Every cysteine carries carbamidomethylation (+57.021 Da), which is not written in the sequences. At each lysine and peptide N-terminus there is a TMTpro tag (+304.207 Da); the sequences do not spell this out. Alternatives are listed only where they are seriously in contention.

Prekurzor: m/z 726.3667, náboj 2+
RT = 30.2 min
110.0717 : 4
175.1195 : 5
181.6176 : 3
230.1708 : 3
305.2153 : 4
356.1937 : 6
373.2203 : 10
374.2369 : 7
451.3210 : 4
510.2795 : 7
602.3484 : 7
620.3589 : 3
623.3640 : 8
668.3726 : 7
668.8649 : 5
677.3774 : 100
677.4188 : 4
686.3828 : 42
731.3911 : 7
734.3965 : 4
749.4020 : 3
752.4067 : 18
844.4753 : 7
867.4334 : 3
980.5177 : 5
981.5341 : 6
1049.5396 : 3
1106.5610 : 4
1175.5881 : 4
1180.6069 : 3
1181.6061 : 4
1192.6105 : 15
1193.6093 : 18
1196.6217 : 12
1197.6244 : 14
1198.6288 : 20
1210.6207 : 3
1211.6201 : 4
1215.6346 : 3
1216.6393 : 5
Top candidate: S(ph)LDEIHPTR (99%)
Modifications: phosphorylation on S1
Molecular formula: C53[13C]7H100N15[15N]2O22P
Mass error: +3.2 ppm
Matched intensity: 51%
Backbone bonds with an ion: 7 of 8
Peak identities:
y1: 175.1195
y3: 373.2203
y4: 510.2795
y5: 623.3640
y6: 752.4067
y7: 867.4334
y8: 980.5177
y3-NH3: 356.1937
y6-H2O: 734.3965
b3-H3PO4: 602.3484
b4-H3PO4: 731.3911
b5-H3PO4: 844.4753
b6-H3PO4: 981.5341
p-H3PO4++: 677.3774
immonium H: 110.0717
tag ion: 305.2153

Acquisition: Sample species: Mus musculus. The study tests whether chronic continuous hypoxia (11% oxygen) prevents neurodegeneration in a mouse Parkinson's disease model made by intrastriatal injection of alpha-synuclein preformed fibrils, with alpha-synuclein monomer as the control. Substantia nigra proteomes and phosphoproteomes from four groups (monomer or fibril injection, each under normoxia or hypoxia) were quantified by TMTpro multiplexing. Conditions of this sample: strain: C57BL/6J; material: substantia nigra; extract: phosphopeptide enrichment (Fe-NTA); method: TMTpro multiplex, Orbitrap LC-MS/MS; mixed conditions: alpha-synuclein monomer or preformed fibril injection, normoxia (21% oxygen) or hypoxia (11% oxygen). The enzyme used for digestion was trypsin. Fragment ions were generated by HCD.